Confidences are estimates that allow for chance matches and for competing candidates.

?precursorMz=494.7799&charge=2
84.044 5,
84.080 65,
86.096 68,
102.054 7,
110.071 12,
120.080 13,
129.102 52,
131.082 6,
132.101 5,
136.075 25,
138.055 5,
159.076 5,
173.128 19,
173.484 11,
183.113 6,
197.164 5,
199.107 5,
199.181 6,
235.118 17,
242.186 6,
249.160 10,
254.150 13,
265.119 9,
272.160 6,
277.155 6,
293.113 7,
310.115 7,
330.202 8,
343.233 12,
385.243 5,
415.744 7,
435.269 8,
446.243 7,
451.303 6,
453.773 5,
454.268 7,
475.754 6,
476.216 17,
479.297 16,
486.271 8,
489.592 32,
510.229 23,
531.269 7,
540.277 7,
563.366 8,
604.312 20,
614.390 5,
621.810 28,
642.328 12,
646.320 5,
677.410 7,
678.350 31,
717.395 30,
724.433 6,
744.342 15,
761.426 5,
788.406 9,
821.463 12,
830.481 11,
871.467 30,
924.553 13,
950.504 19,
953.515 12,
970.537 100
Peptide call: GTLLKPNM(+15.99)V (confidence 95%)
Formula: C43H77N11O13S
Share of listed intensity explained: 31%
Observed mass: 987.545 Da
Order not fixed by the main ion series: G1-T2, P6-N7
Fragment assignments: L/I immonium = 86.096, K-NH3 immonium = 84.080, y6+ = 717.395, b8+ = 871.467, y5+ = 604.312, y4+ = 476.216, b3-H2O+ = 254.150, y7+ = 830.481, y2+ = 265.119, y7++ = 415.744, b7+ = 724.433, a2+ = 131.082, b3+ = 272.160, b2+ = 159.076, b4+ = 385.243
Probably co-isolated: KLYEEGSNKRLF (3+), giving b2+ = 242.186, y3+ = 435.269, y4+ = 563.366, y5+ = 677.410, y7+ = 821.463, y8+ = 950.504

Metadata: The biological material was derived from Homo sapiens. Sample details: run type: fraction series; strain: SK-N-MC expressing HLA-A*02:01; material: cells; health: Ewing sarcoma; treatment: untreated; extract: HLA class I peptides (bb7.2 immunoprecipitation); fraction: 9. There was no protease digestion in this experiment. Analysis was carried out on Orbitrap Fusion.